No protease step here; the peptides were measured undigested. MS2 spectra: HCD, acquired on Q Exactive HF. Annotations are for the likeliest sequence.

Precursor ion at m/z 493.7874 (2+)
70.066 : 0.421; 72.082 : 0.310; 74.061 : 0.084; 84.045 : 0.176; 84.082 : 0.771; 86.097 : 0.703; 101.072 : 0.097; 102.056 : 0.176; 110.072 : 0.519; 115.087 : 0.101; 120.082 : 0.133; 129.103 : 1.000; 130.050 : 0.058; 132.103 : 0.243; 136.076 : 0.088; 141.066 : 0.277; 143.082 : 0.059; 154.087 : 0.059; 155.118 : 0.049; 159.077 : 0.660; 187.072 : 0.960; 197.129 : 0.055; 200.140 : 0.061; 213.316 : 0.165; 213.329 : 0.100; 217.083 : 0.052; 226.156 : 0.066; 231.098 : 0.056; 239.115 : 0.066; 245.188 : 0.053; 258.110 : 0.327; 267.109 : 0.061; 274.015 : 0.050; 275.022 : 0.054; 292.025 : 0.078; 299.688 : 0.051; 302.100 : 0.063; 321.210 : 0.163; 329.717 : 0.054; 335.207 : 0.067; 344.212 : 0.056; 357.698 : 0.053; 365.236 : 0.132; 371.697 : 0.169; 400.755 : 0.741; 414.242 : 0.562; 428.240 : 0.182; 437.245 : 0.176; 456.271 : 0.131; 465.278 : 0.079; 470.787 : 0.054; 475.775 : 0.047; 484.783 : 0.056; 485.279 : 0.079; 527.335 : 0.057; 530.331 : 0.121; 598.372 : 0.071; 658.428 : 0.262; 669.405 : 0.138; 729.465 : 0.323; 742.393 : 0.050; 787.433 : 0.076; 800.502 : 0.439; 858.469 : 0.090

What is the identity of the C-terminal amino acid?
L/I = leucine or isoleucine.

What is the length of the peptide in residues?
Its length is 9 residues.

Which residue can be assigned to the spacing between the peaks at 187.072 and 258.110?
Spacing 71.038 -> alanine (A), residue mass 71.037.

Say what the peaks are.
132.103 y1 +L; 245.188 y2 +I; 530.331 y4 +RE; 658.428 y5 +K; 329.717 y5++; 729.465 y6 +A; 365.236 y6++; 800.502 y7 +A; 400.755 y7++; 465.278 y8++ +E; 187.072 b2 +GE; 258.110 b3 +A; 742.393 b7; 371.697 b7++; 428.240 b8++ +I; 456.271 y8-H2O++; 159.077 a2; 484.783 prec-H2O++; 485.279 prec-NH3++; 115.087 AA-CO internal; 143.082 AA internal; 200.140 AK internal; 527.335 KREI internal; 84.045 imm E-H2O; 84.082 imm K-NH3; 86.097 imm L/I; 102.056 imm E

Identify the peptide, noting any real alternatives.
GEAAKREIL [99%]

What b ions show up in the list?
b2, b3, b7 and b8.

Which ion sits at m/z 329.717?
You are looking at y5++ at m/z 329.717, which corresponds to the last 5 residues (KREIL), charge 2+.

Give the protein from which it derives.
Serine/threonine-protein phosphatase 1 regulatory subunit 10 (PPP1R10, Q96QC0), residues 430 to 438.

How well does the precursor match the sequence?
Theoretical m/z = 493.7851, thus error = +4.7 ppm.